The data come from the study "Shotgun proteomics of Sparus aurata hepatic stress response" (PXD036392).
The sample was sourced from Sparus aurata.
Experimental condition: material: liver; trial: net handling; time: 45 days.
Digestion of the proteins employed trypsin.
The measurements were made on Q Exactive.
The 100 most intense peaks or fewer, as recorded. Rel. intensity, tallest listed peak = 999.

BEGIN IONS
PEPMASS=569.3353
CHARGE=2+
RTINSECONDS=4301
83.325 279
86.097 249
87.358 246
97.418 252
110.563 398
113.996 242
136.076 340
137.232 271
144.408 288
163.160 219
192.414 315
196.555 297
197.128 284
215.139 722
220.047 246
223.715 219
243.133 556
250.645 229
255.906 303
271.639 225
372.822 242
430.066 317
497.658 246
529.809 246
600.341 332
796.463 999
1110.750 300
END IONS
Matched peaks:
- 600.341: y5
- 796.463: y7 +PV
- 243.133: b2 +EI
- 215.139: a2
- 86.097: imm. L/I
Likeliest peptide: EIVPVSIPQR
Confidence: 0.90
Intensity explained: 32%
Backbone bonds with an ion: 3 of 9
Protein match: acetyl-CoA C-acetyltransferase (ACAT1, A0A671W9A2)
Position in protein: 228-237
Taxon: Sparus aurata
Precursor neutral mass: 1136.656 Da
Stretches of unproven order: E1-I2, P4-V5, S6-R10